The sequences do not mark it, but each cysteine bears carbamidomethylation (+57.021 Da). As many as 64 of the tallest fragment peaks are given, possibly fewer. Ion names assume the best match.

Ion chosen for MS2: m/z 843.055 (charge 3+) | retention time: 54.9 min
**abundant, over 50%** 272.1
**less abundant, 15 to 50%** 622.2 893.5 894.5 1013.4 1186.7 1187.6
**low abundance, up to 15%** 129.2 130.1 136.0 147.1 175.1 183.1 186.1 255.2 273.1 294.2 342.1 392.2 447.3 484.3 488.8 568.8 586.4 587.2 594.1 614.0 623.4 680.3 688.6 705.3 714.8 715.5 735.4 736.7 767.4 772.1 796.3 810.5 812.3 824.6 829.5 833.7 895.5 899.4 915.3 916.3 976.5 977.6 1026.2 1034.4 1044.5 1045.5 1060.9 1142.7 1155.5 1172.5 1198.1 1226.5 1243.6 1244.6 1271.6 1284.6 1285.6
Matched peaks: y1 +R (175.1); y4 +PDP (484.3); y7 +PNT (796.3); y8 +P (893.5); y8^2 (447.3); y10 +LT[Phospho] (1187.6); y11 +P (1284.6); b6 (586.4); b7 +E (715.5); b11 (1044.5); b12 +Q (1172.5); b13 +A (1243.6); b13^2 (622.2); b18^2 (915.3); y2-NH3 (255.2); y9-H3PO4 (976.5); y9-H3PO4^2 (488.8); y11-H3PO4 (1186.7); b9-NH3 (812.3); b10-NH3 (899.4); b12-NH3 (1155.5); b20-H2O^2 (1013.4); y2 or b3 (272.1); y16-H3PO4^2 or b9 (829.5); y9-H3PO4 iso1 (977.6); b13 iso1 (1244.6); y11 iso1 (1285.6)
Candidates, best first:
1. VDGSNLEGGSQQAPLT[Phospho]PPNTPDPR (99%)
Bond coverage: 11 of 23
Species: Homo sapiens
Stretches of unproven order: V1-L6, G8-Q11, L15-T16, N19-T20, P21-P23

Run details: The sample under study is from Homo sapiens. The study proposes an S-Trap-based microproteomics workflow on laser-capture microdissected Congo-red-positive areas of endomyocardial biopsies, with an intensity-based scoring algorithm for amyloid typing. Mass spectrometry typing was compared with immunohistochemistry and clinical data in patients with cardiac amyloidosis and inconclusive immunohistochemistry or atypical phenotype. Recorded for this sample: material: endomyocardial biopsy, amyloid-rich microdissected area; clinical group: cardiac amyloidosis; extract: S-Trap tryptic digest. Proteolysis: trypsin. Instrument: Orbitrap Fusion, HCD. Expect fragment mass errors of up to 0.5 m/z.